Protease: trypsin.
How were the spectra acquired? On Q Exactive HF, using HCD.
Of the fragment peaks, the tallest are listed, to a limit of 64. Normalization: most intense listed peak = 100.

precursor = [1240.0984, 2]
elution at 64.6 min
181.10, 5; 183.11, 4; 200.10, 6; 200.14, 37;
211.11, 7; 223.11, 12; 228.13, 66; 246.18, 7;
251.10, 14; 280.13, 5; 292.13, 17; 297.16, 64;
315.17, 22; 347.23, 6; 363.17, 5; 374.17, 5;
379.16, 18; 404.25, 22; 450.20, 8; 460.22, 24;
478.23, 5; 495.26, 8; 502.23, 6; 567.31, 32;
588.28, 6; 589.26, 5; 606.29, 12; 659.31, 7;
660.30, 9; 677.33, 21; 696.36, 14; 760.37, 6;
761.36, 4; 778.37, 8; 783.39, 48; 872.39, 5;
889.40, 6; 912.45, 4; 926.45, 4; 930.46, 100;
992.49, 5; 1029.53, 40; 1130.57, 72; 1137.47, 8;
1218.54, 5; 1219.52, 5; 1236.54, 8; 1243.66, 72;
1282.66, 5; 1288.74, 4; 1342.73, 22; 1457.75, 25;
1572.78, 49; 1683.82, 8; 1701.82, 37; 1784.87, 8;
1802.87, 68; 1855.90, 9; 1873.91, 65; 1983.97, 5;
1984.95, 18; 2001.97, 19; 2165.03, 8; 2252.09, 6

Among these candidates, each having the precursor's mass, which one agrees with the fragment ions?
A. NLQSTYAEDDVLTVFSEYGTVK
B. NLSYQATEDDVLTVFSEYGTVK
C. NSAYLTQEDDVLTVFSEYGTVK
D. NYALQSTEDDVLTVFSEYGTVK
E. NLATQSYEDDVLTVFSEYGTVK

B. b and y ions matched to peaks: 19 for A, 26 for B, 17 for C, 19 for D and 19 for E.

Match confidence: almost certain
Peaks accounted for: int QA at 200.10 | a2 at 200.14 | b2-NH3 at 211.11 | int SY-CO at 223.11 | b2 at 228.13 | y2 at 246.18 | int SY at 251.10 | int YQ at 292.13 | b3-H2O at 297.16 | b3 at 315.17 | y3 at 347.23 | int YQA at 363.17 | int SYQ at 379.16 | y4 at 404.25 | int SYQA at 450.20 | b4-H2O at 460.22 | b4 at 478.23 | y5 at 567.31 | b5-H2O at 588.28 | b5-NH3 at 589.26 | b5 at 606.29 | b6-H2O at 659.31 | b6-NH3 at 660.30 | b6 at 677.33 | y6 at 696.36 | b7-H2O at 760.37 | b7 at 778.37 | y7 at 783.39 | b8-H2O at 889.40 | y8-H2O at 912.45 | y8 at 930.46 | y18-H2O++ at 992.49 | y9 at 1029.53 | y10 at 1130.57 | b10 at 1137.47 | b11 at 1236.54 | y11 at 1243.66 | y12 at 1342.73 | y13 at 1457.75 | y14 at 1572.78 | y15-H2O at 1683.82 | y15 at 1701.82 | y16-H2O at 1784.87 | y16 at 1802.87 | y17-H2O at 1855.90 | y17 at 1873.91 | y18-H2O at 1983.97 | y18-NH3 at 1984.95 | y18 at 2001.97 | y19 at 2165.03